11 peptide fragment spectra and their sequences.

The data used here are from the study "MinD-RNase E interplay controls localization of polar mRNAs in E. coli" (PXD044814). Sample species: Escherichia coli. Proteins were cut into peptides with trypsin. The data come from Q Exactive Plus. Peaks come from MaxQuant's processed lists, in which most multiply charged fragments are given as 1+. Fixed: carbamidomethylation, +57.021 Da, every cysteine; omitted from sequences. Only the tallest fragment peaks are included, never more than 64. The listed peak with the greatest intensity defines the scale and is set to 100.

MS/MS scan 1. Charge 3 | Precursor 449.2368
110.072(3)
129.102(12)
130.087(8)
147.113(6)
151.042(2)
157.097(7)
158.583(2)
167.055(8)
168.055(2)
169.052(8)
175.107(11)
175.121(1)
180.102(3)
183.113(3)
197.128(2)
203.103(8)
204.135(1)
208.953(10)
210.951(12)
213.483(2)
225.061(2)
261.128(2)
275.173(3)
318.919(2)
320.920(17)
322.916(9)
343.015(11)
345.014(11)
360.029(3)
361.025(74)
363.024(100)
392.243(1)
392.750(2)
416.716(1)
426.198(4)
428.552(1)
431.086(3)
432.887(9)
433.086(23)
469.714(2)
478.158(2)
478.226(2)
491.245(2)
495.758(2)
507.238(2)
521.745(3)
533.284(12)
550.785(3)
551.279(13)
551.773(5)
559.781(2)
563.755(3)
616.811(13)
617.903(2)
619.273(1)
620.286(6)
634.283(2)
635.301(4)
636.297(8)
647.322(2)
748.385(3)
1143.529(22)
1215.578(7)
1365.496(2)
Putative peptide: LNQEIKESEAGK, probability 0.90
Fragment ions:
110.072(3) (unassigned)
129.102(12) (y1-H2O)
130.087(8) (y1-NH3)
147.113(6) (y1)
151.042(2) (unassigned)
157.097(7) (unassigned)
158.583(2) (unassigned)
167.055(8) (unassigned)
168.055(2) (unassigned)
169.052(8) (unassigned)
175.107(11) (unassigned)
175.121(1) (unassigned)
180.102(3) (unassigned)
183.113(3) (unassigned)
197.128(2) (unassigned)
203.103(8) (unassigned)
204.135(1) (y2)
208.953(10) (unassigned)
210.951(12) (unassigned)
213.483(2) (unassigned)
225.061(2) (unassigned)
261.128(2) (unassigned)
275.173(3) (y3)
318.919(2) (unassigned)
320.920(17) (unassigned)
322.916(9) (unassigned)
343.015(11) (unassigned)
345.014(11) (unassigned)
360.029(3) (unassigned)
361.025(74) (unassigned)
363.024(100) (unassigned)
392.243(1) (unassigned)
392.750(2) (unassigned)
416.716(1) (unassigned)
426.198(4) (unassigned)
428.552(1) (unassigned)
431.086(3) (unassigned)
432.887(9) (unassigned)
433.086(23) (unassigned)
469.714(2) (unassigned)
478.158(2) (unassigned)
478.226(2) (unassigned)
491.245(2) (y5)
495.758(2) (y9(2+))
507.238(2) (unassigned)
521.745(3) (unassigned)
533.284(12) (unassigned)
550.785(3) (y10-H2O(2+))
551.279(13) (y10-NH3(2+))
551.773(5) (unassigned)
559.781(2) (y10(2+))
563.755(3) (unassigned)
616.811(13) (y11(2+))
617.903(2) (unassigned)
619.273(1) (unassigned)
620.286(6) (y6)
634.283(2) (unassigned)
635.301(4) (unassigned)
636.297(8) (unassigned)
647.322(2) (unassigned)
748.385(3) (y7)
1143.529(22) (unassigned)
1215.578(7) (y11-NH3)
1365.496(2) (unassigned)

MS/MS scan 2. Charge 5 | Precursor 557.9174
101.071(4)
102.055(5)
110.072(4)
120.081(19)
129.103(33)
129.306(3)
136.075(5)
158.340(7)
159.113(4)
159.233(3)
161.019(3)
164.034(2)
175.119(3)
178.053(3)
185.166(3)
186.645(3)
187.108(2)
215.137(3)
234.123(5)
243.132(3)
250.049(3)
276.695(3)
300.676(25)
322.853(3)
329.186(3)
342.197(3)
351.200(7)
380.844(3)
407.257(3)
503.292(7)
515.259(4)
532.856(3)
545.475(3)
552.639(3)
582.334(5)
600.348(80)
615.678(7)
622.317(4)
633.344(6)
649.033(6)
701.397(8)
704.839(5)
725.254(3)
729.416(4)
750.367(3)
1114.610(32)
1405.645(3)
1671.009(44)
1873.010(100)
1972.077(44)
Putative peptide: GVQLHNEKDLTKPAVLEVITPTQVR, probability 0.90
Fragment ions:
101.071(4) (imm Q)
102.055(5) (imm E)
110.072(4) (imm H)
120.081(19) (unassigned)
129.103(33) (a2)
129.306(3) (unassigned)
136.075(5) (unassigned)
158.340(7) (unassigned)
159.113(4) (unassigned)
159.233(3) (unassigned)
161.019(3) (unassigned)
164.034(2) (unassigned)
175.119(3) (y1)
178.053(3) (unassigned)
185.166(3) (unassigned)
186.645(3) (unassigned)
187.108(2) (unassigned)
215.137(3) (int. LT)
234.123(5) (unassigned)
243.132(3) (int. LE)
250.049(3) (unassigned)
276.695(3) (unassigned)
300.676(25) (y5(2+))
322.853(3) (unassigned)
329.186(3) (unassigned)
342.197(3) (y6-H2O(2+))
351.200(7) (y6(2+))
380.844(3) (unassigned)
407.257(3) (unassigned)
503.292(7) (y4)
515.259(4) (unassigned)
532.856(3) (unassigned)
545.475(3) (unassigned)
552.639(3) (unassigned)
582.334(5) (y5-H2O)
600.348(80) (y5)
615.678(7) (unassigned)
622.317(4) (unassigned)
633.344(6) (unassigned)
649.033(6) (unassigned)
701.397(8) (y6)
704.839(5) (unassigned)
725.254(3) (unassigned)
729.416(4) (b20(3+))
750.367(3) (unassigned)
1114.610(32) (unassigned)
1405.645(3) (unassigned)
1671.009(44) (unassigned)
1873.010(100) (b17)
1972.077(44) (b18)

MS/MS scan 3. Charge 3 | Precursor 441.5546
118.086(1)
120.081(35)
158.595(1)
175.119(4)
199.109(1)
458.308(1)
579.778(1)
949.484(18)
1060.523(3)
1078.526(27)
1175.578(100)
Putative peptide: FPEFRDENIR, probability 0.90
Fragment ions:
118.086(1) (unassigned)
120.081(35) (imm F)
158.595(1) (unassigned)
175.119(4) (y1)
199.109(1) (unassigned)
458.308(1) (unassigned)
579.778(1) (y9-NH3(2+))
949.484(18) (y7)
1060.523(3) (y8-H2O)
1078.526(27) (y8)
1175.578(100) (y9)

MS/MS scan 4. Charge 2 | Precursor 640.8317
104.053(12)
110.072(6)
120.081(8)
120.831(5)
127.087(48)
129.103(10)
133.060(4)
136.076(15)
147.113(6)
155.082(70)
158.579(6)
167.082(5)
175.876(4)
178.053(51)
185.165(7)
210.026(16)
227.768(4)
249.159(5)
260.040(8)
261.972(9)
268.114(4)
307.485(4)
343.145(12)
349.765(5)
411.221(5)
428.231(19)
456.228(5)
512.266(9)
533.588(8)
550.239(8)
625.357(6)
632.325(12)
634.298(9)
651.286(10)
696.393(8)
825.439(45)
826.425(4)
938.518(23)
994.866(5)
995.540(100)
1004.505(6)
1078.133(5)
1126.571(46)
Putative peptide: GPMGLEALTTYK, probability 0.99
Fragment ions:
104.053(12) (imm M)
110.072(6) (unassigned)
120.081(8) (unassigned)
120.831(5) (unassigned)
127.087(48) (a2)
129.103(10) (y1-H2O)
133.060(4) (unassigned)
136.076(15) (imm Y)
147.113(6) (y1)
155.082(70) (b2)
158.579(6) (unassigned)
167.082(5) (unassigned)
175.876(4) (unassigned)
178.053(51) (unassigned)
185.165(7) (unassigned)
210.026(16) (unassigned)
227.768(4) (unassigned)
249.159(5) (unassigned)
260.040(8) (unassigned)
261.972(9) (unassigned)
268.114(4) (b3-H2O)
307.485(4) (unassigned)
343.145(12) (b4)
349.765(5) (unassigned)
411.221(5) (y3)
428.231(19) (a5)
456.228(5) (b5)
512.266(9) (y4)
533.588(8) (unassigned)
550.239(8) (unassigned)
625.357(6) (y5)
632.325(12) (p-NH3(2+))
634.298(9) (unassigned)
651.286(10) (unassigned)
696.393(8) (y6)
825.439(45) (y7)
826.425(4) (unassigned)
938.518(23) (y8)
994.866(5) (unassigned)
995.540(100) (y9)
1004.505(6) (unassigned)
1078.133(5) (unassigned)
1126.571(46) (y10)

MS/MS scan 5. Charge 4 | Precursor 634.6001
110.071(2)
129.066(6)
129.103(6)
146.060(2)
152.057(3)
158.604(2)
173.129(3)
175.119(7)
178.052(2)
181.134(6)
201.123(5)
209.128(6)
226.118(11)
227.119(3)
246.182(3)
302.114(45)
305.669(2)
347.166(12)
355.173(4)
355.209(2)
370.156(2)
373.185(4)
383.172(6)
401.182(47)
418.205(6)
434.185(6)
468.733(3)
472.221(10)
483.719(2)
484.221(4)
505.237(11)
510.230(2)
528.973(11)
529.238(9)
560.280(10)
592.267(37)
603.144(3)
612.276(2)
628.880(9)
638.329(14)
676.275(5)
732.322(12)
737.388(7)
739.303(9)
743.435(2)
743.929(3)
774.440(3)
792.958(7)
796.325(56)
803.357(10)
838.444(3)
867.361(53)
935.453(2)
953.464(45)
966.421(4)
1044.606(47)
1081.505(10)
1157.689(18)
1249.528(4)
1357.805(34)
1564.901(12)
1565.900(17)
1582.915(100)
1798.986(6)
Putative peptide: KHESGVVTDPQTVLPTTTLREVK, probability 0.90
Fragment ions:
110.071(2) (imm H)
129.066(6) (unassigned)
129.103(6) (y1-H2O)
146.060(2) (unassigned)
152.057(3) (unassigned)
158.604(2) (unassigned)
173.129(3) (int. VT-CO)
175.119(7) (unassigned)
178.052(2) (unassigned)
181.134(6) (unassigned)
201.123(5) (int. VT)
209.128(6) (unassigned)
226.118(11) (int. PQ)
227.119(3) (unassigned)
246.182(3) (y2)
302.114(45) (unassigned)
305.669(2) (unassigned)
347.166(12) (unassigned)
355.173(4) (unassigned)
355.209(2) (unassigned)
370.156(2) (unassigned)
373.185(4) (unassigned)
383.172(6) (unassigned)
401.182(47) (unassigned)
418.205(6) (unassigned)
434.185(6) (unassigned)
468.733(3) (unassigned)
472.221(10) (unassigned)
483.719(2) (unassigned)
484.221(4) (unassigned)
505.237(11) (unassigned)
510.230(2) (unassigned)
528.973(11) (unassigned)
529.238(9) (unassigned)
560.280(10) (unassigned)
592.267(37) (unassigned)
603.144(3) (unassigned)
612.276(2) (unassigned)
628.880(9) (y11(2+))
638.329(14) (b6)
676.275(5) (unassigned)
732.322(12) (unassigned)
737.388(7) (b7)
739.303(9) (unassigned)
743.435(2) (y13(2+))
743.929(3) (unassigned)
774.440(3) (unassigned)
792.958(7) (unassigned)
796.325(56) (unassigned)
803.357(10) (unassigned)
838.444(3) (b8)
867.361(53) (unassigned)
935.453(2) (b9-H2O)
953.464(45) (b9)
966.421(4) (unassigned)
1044.606(47) (y9)
1081.505(10) (unassigned)
1157.689(18) (y10)
1249.528(4) (unassigned)
1357.805(34) (y12)
1564.901(12) (y14-H2O)
1565.900(17) (y14-NH3)
1582.915(100) (y14)
1798.986(6) (y16)

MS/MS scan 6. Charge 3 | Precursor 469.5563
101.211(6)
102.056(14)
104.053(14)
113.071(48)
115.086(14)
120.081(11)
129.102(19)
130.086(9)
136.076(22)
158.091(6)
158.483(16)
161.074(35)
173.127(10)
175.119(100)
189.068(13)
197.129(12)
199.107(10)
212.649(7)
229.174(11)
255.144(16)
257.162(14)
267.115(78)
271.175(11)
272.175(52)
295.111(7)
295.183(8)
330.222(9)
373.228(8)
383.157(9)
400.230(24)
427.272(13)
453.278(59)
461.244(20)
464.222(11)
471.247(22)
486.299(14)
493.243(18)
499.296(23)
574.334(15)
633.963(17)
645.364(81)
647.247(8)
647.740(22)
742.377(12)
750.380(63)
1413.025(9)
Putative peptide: EAEAYTNEVQPR, probability 0.90
Fragment ions:
101.211(6) (unassigned)
102.056(14) (a1)
104.053(14) (unassigned)
113.071(48) (unassigned)
115.086(14) (unassigned)
120.081(11) (unassigned)
129.102(19) (unassigned)
130.086(9) (unassigned)
136.076(22) (imm Y)
158.091(6) (y1-NH3)
158.483(16) (unassigned)
161.074(35) (unassigned)
173.127(10) (unassigned)
175.119(100) (y1)
189.068(13) (unassigned)
197.129(12) (unassigned)
199.107(10) (unassigned)
212.649(7) (unassigned)
229.174(11) (unassigned)
255.144(16) (y2-NH3)
257.162(14) (unassigned)
267.115(78) (unassigned)
271.175(11) (unassigned)
272.175(52) (y2)
295.111(7) (unassigned)
295.183(8) (unassigned)
330.222(9) (unassigned)
373.228(8) (unassigned)
383.157(9) (b4-H2O)
400.230(24) (y3)
427.272(13) (unassigned)
453.278(59) (unassigned)
461.244(20) (unassigned)
464.222(11) (unassigned)
471.247(22) (unassigned)
486.299(14) (unassigned)
493.243(18) (unassigned)
499.296(23) (y4)
574.334(15) (unassigned)
633.963(17) (unassigned)
645.364(81) (unassigned)
647.247(8) (unassigned)
647.740(22) (unassigned)
742.377(12) (y6)
750.380(63) (unassigned)
1413.025(9) (unassigned)

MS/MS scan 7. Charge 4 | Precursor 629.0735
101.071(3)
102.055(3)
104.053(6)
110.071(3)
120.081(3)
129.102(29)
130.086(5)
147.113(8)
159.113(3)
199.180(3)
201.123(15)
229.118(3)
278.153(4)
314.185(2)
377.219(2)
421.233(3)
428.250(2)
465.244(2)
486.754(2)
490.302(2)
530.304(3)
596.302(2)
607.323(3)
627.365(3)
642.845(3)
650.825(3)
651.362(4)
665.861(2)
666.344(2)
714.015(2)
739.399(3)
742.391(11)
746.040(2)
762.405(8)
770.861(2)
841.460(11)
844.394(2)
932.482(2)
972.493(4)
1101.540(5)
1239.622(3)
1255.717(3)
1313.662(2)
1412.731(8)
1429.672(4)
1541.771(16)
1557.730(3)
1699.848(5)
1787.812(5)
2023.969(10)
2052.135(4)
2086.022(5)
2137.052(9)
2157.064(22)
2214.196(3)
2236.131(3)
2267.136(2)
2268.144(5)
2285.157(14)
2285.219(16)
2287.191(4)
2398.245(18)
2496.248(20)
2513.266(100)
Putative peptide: DLKAGKITEQEAQEMVDHLVMK, probability 0.99
Fragment ions:
101.071(3) (imm Q)
102.055(3) (imm E)
104.053(6) (imm M)
110.071(3) (imm H)
120.081(3) (unassigned)
129.102(29) (y1-H2O)
130.086(5) (y1-NH3)
147.113(8) (y1)
159.113(3) (unassigned)
199.180(3) (unassigned)
201.123(15) (a2)
229.118(3) (b2)
278.153(4) (y2)
314.185(2) (y5(2+))
377.219(2) (y3)
421.233(3) (y7(2+))
428.250(2) (b4)
465.244(2) (int. VDHL)
486.754(2) (y8(2+))
490.302(2) (y4)
530.304(3) (unassigned)
596.302(2) (unassigned)
607.323(3) (b11(2+))
627.365(3) (y5)
642.845(3) (b12(2+))
650.825(3) (y11(2+))
651.362(4) (unassigned)
665.861(2) (unassigned)
666.344(2) (unassigned)
714.015(2) (unassigned)
739.399(3) (unassigned)
742.391(11) (y6)
746.040(2) (b20(3+))
762.405(8) (unassigned)
770.861(2) (y13-NH3(2+))
841.460(11) (y7)
844.394(2) (unassigned)
932.482(2) (unassigned)
972.493(4) (y8)
1101.540(5) (y9)
1239.622(3) (unassigned)
1255.717(3) (unassigned)
1313.662(2) (unassigned)
1412.731(8) (b13)
1429.672(4) (y12)
1541.771(16) (b14)
1557.730(3) (y13)
1699.848(5) (unassigned)
1787.812(5) (y15)
2023.969(10) (b18)
2052.135(4) (unassigned)
2086.022(5) (y18)
2137.052(9) (b19)
2157.064(22) (y19)
2214.196(3) (unassigned)
2236.131(3) (b20)
2267.136(2) (y20-H2O)
2268.144(5) (y20-NH3)
2285.157(14) (y20)
2285.219(16) (unassigned)
2287.191(4) (unassigned)
2398.245(18) (y21)
2496.248(20) (unassigned)
2513.266(100) (p)

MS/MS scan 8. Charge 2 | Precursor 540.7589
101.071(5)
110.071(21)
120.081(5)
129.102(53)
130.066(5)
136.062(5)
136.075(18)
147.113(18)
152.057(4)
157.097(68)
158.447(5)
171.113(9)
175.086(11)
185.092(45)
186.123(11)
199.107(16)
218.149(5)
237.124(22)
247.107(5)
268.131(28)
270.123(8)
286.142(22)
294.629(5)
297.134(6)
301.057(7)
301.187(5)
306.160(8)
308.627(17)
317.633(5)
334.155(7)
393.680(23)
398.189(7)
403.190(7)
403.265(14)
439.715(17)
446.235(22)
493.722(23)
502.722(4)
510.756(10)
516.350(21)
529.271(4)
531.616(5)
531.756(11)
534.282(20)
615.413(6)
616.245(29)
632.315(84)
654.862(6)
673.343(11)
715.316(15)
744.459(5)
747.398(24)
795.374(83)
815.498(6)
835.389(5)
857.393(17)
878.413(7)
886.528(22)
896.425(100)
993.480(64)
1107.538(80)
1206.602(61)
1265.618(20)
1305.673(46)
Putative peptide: SPTYWNNAK, probability 0.99
Fragment ions:
101.071(5) (unassigned)
110.071(21) (unassigned)
120.081(5) (unassigned)
129.102(53) (y1-H2O)
130.066(5) (unassigned)
136.062(5) (unassigned)
136.075(18) (imm Y)
147.113(18) (y1)
152.057(4) (unassigned)
157.097(68) (a2)
158.447(5) (unassigned)
171.113(9) (int. PT-CO)
175.086(11) (unassigned)
185.092(45) (b2)
186.123(11) (unassigned)
199.107(16) (int. PT)
218.149(5) (y2)
237.124(22) (unassigned)
247.107(5) (unassigned)
268.131(28) (b3-H2O)
270.123(8) (unassigned)
286.142(22) (b3)
294.629(5) (unassigned)
297.134(6) (unassigned)
301.057(7) (unassigned)
301.187(5) (unassigned)
306.160(8) (unassigned)
308.627(17) (unassigned)
317.633(5) (unassigned)
334.155(7) (unassigned)
393.680(23) (unassigned)
398.189(7) (y6(2+))
403.190(7) (unassigned)
403.265(14) (unassigned)
439.715(17) (y7-H2O(2+))
446.235(22) (y4)
493.722(23) (unassigned)
502.722(4) (unassigned)
510.756(10) (unassigned)
516.350(21) (unassigned)
529.271(4) (unassigned)
531.616(5) (unassigned)
531.756(11) (p-H2O(2+))
534.282(20) (unassigned)
615.413(6) (unassigned)
616.245(29) (unassigned)
632.315(84) (y5)
654.862(6) (unassigned)
673.343(11) (unassigned)
715.316(15) (unassigned)
744.459(5) (unassigned)
747.398(24) (unassigned)
795.374(83) (y6)
815.498(6) (unassigned)
835.389(5) (unassigned)
857.393(17) (unassigned)
878.413(7) (y7-H2O)
886.528(22) (unassigned)
896.425(100) (y7)
993.480(64) (y8)
1107.538(80) (unassigned)
1206.602(61) (unassigned)
1265.618(20) (unassigned)
1305.673(46) (unassigned)

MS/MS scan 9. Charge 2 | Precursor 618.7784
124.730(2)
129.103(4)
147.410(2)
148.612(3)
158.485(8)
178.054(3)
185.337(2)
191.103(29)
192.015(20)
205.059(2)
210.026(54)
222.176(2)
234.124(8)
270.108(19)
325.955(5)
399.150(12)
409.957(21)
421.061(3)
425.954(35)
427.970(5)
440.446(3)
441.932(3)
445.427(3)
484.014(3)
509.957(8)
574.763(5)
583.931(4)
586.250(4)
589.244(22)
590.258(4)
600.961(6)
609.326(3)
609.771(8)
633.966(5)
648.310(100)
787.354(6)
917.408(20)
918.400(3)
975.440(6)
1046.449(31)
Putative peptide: RFGGTEPGDETA, probability 0.90
Fragment ions:
124.730(2) (unassigned)
129.103(4) (unassigned)
147.410(2) (unassigned)
148.612(3) (unassigned)
158.485(8) (unassigned)
178.054(3) (unassigned)
185.337(2) (unassigned)
191.103(29) (y2)
192.015(20) (unassigned)
205.059(2) (unassigned)
210.026(54) (unassigned)
222.176(2) (unassigned)
234.124(8) (unassigned)
270.108(19) (int. PGD)
325.955(5) (unassigned)
399.150(12) (int. EPGD)
409.957(21) (unassigned)
421.061(3) (unassigned)
425.954(35) (unassigned)
427.970(5) (unassigned)
440.446(3) (unassigned)
441.932(3) (unassigned)
445.427(3) (unassigned)
484.014(3) (unassigned)
509.957(8) (unassigned)
574.763(5) (unassigned)
583.931(4) (unassigned)
586.250(4) (unassigned)
589.244(22) (y6)
590.258(4) (unassigned)
600.961(6) (unassigned)
609.326(3) (unassigned)
609.771(8) (p-H2O(2+))
633.966(5) (unassigned)
648.310(100) (b6)
787.354(6) (unassigned)
917.408(20) (b9)
918.400(3) (unassigned)
975.440(6) (unassigned)
1046.449(31) (b10)

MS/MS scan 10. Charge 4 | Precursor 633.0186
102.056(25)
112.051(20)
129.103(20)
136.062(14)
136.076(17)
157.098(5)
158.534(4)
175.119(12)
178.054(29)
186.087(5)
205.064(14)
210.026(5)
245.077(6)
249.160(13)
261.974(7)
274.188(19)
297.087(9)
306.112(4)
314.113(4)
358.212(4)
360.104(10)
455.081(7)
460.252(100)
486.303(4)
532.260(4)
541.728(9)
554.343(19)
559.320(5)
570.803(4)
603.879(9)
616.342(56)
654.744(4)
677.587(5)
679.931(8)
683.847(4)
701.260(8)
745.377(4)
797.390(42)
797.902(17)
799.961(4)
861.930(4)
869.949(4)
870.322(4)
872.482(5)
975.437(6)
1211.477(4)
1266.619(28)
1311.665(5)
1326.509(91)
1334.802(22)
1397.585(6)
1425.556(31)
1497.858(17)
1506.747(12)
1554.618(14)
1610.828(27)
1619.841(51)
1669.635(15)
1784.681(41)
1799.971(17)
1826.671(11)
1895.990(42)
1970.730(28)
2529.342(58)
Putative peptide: SKRDDDSYDEDVEDDEGVGEVR, probability 0.99
Fragment ions:
102.056(25) (imm E)
112.051(20) (unassigned)
129.103(20) (int. GV-CO)
136.062(14) (unassigned)
136.076(17) (imm Y)
157.098(5) (int. GV)
158.534(4) (unassigned)
175.119(12) (y1)
178.054(29) (unassigned)
186.087(5) (unassigned)
205.064(14) (unassigned)
210.026(5) (unassigned)
245.077(6) (int. DE)
249.160(13) (unassigned)
261.974(7) (unassigned)
274.188(19) (y2)
297.087(9) (unassigned)
306.112(4) (unassigned)
314.113(4) (unassigned)
358.212(4) (unassigned)
360.104(10) (int. DED)
455.081(7) (unassigned)
460.252(100) (y4)
486.303(4) (unassigned)
532.260(4) (unassigned)
541.728(9) (b9(2+))
554.343(19) (unassigned)
559.320(5) (y5)
570.803(4) (unassigned)
603.879(9) (unassigned)
616.342(56) (y6)
654.744(4) (b11-H2O(2+))
677.587(5) (unassigned)
679.931(8) (unassigned)
683.847(4) (unassigned)
701.260(8) (unassigned)
745.377(4) (y7)
797.390(42) (unassigned)
797.902(17) (unassigned)
799.961(4) (unassigned)
861.930(4) (unassigned)
869.949(4) (unassigned)
870.322(4) (unassigned)
872.482(5) (unassigned)
975.437(6) (y9)
1211.477(4) (b10)
1266.619(28) (unassigned)
1311.665(5) (unassigned)
1326.509(91) (b11)
1334.802(22) (unassigned)
1397.585(6) (unassigned)
1425.556(31) (unassigned)
1497.858(17) (unassigned)
1506.747(12) (unassigned)
1554.618(14) (b13)
1610.828(27) (unassigned)
1619.841(51) (unassigned)
1669.635(15) (b14)
1784.681(41) (b15)
1799.971(17) (unassigned)
1826.671(11) (unassigned)
1895.990(42) (unassigned)
1970.730(28) (b17)
2529.342(58) (unassigned)

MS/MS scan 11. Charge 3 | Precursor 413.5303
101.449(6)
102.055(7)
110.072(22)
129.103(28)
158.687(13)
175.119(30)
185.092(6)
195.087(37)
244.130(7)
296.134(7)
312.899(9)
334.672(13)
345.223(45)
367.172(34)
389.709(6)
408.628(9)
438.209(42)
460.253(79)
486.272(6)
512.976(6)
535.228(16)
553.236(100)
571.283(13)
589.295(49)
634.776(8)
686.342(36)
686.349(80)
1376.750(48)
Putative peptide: HGTAADPEDAVR, probability 0.99
Fragment ions:
101.449(6) (unassigned)
102.055(7) (imm E)
110.072(22) (imm H)
129.103(28) (unassigned)
158.687(13) (unassigned)
175.119(30) (y1)
185.092(6) (unassigned)
195.087(37) (b2)
244.130(7) (int. TAA)
296.134(7) (b3)
312.899(9) (unassigned)
334.672(13) (y6-H2O(2+))
345.223(45) (y3)
367.172(34) (b4)
389.709(6) (unassigned)
408.628(9) (unassigned)
438.209(42) (b5)
460.253(79) (y4)
486.272(6) (unassigned)
512.976(6) (unassigned)
535.228(16) (b6-H2O)
553.236(100) (b6)
571.283(13) (y5-H2O)
589.295(49) (y5)
634.776(8) (unassigned)
686.342(36) (unassigned)
686.349(80) (y6)
1376.750(48) (unassigned)